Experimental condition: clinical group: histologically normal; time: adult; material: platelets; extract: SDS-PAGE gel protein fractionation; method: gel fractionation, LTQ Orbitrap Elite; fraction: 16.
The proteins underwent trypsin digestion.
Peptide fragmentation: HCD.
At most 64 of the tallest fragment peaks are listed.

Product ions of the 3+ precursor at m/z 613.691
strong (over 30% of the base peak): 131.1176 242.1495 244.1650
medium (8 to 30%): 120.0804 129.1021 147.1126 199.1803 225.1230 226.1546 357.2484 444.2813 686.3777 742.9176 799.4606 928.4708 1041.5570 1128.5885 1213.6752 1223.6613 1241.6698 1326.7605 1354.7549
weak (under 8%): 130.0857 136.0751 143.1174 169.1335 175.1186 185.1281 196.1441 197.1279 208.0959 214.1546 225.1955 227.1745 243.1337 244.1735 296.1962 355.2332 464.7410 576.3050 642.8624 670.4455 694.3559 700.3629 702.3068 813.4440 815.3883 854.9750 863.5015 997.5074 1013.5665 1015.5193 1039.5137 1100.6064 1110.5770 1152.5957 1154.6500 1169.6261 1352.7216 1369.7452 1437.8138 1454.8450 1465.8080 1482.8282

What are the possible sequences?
{"LQILSLRDN[Deamidated]DLISLPK": "high, 99%"}

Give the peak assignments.
- y1-H2O, 129.1021
- y1-NH3, 130.0857
- y1, 147.1126
- IL-CO internal, 199.1803
- a2, 214.1546
- b2-NH3, 225.1230
- y2-H2O, 226.1546
- IL internal, 227.1745
- b2, 242.1495
- y2, 244.1650
- b3, 355.2332
- y3, 357.2484
- y4, 444.2813
- b10-H2O 2+, 576.3050
- y11 2+, 642.8624
- y6, 670.4455
- y12 2+, 686.3777
- y13 2+, 742.9176
- y14 2+, 799.4606
- y15-NH3 2+, 854.9750
- y9-H2O, 997.5074
- y9, 1015.5193
- b10-NH3, 1152.5957
- b10, 1169.6261
- b13, 1482.8282

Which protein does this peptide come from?
Ras suppressor protein 1 (RSU1, Q15404), residues 159 to 174.

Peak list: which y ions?
y1, y2, y3, y4, y6, y9, y11, y12, y13 and y14.